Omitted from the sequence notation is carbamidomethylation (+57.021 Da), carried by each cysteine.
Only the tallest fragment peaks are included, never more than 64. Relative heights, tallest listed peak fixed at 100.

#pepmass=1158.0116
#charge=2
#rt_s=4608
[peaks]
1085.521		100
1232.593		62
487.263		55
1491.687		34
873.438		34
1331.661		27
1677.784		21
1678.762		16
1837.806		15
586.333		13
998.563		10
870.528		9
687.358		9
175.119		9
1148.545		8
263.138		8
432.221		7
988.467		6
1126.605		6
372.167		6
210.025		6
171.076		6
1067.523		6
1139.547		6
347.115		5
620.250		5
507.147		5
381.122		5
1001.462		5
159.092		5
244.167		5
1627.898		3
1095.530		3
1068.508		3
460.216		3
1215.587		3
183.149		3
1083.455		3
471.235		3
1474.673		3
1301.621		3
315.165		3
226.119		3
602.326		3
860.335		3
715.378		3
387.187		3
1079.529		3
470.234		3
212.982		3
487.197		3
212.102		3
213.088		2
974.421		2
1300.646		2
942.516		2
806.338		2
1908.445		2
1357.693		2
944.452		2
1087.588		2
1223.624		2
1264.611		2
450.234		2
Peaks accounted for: 1085.521 y10, 1232.593 y11, 487.263 y4, 1491.687 y13, 873.438 y8, 1331.661 y12, 1677.784 y14, 1837.806 y15, 586.333 y5, 175.119 y1, 988.467 y9, 1067.523 y10-H2O, 347.115 int. CW, 620.250 b6-H2O, 507.147 int. CWC, 381.122 int. GYC, 159.092 imm W, 1068.508 y10-NH3, 460.216 b5-H2O, 1083.455 b9, 1474.673 y13-NH3, 315.165 b4, 715.378 y6, 387.187 int. GTEV, 470.234 y4-NH3, 212.102 int. PN, 213.088 int. PN[+0.9840], 806.338 b7-H2O
Match: GSIGYCWCVFPN[+0.9840]GTEVPNTR (99%)
Mods: deamidation on N12 | Chemical formula: C101H147N27O32S2 | Monoisotopic mass: 2314.0147 Da | Cleavages seen: 13 of 19 | Protein: HLA class II histocompatibility antigen gamma chain (CD74, P04233) | Location: 245-264 | Organism: Homo sapiens | Order taken from the database: G1-G4, G13-T14, P17-T19

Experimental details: The biological source of the sample is Homo sapiens. The sample: material: lung tissue; clinical group: lung adenocarcinoma tumor; method: nanoLC-MS/MS, Q Exactive Plus, data-dependent, label-free. The data were collected using HCD fragmentation.